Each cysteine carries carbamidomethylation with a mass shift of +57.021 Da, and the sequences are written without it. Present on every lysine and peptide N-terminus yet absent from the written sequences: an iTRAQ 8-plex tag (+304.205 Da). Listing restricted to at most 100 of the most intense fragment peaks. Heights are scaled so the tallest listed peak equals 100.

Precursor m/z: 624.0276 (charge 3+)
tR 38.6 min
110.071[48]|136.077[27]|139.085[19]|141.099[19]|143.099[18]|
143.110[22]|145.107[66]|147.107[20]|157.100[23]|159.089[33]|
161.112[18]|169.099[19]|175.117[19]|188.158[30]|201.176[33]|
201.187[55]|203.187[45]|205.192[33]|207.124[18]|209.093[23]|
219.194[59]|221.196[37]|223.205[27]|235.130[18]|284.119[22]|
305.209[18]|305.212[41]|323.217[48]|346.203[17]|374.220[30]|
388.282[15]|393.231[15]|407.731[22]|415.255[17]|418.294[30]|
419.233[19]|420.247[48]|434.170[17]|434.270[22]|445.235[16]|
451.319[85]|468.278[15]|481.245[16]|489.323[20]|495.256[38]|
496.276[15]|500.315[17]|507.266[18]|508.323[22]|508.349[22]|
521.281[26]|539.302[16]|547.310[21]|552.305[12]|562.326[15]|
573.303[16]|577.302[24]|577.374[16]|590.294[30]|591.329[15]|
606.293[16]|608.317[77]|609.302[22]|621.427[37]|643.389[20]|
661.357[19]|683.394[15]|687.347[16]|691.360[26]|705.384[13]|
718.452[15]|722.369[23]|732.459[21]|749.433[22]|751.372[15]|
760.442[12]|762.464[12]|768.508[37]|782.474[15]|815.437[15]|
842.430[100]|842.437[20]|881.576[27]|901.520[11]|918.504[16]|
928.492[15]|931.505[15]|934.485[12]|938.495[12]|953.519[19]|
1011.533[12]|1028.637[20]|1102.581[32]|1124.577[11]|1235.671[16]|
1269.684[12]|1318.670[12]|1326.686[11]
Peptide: DTSPHFLFLGK
Estimated confidence: confident
PTMs: only the fixed ones
Theoretical neutral mass: 1869.0610 Da
Precursor neutral mass: 1869.061 Da
Residues the ladder does not order: none
Peak assignments: y1 (451.319); y2 (508.349); y3 (621.427); y5 (881.576); y6 (1028.637); b1 (420.247); b2 (521.281); b3 (608.317); b4 (705.384); b5 (842.430); b6^2+ (495.256); b7 (1102.581); Imm-H (110.071); cleaved tag (305.212)

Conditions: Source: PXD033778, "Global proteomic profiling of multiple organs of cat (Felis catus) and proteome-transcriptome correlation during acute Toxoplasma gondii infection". Origin (species): Felis catus. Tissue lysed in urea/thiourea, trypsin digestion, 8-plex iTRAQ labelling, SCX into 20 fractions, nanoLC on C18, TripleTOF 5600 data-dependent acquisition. The sample: time: 7 days post-infection. Digestion enzyme: trypsin. Instrument for these spectra: TripleTOF 5600.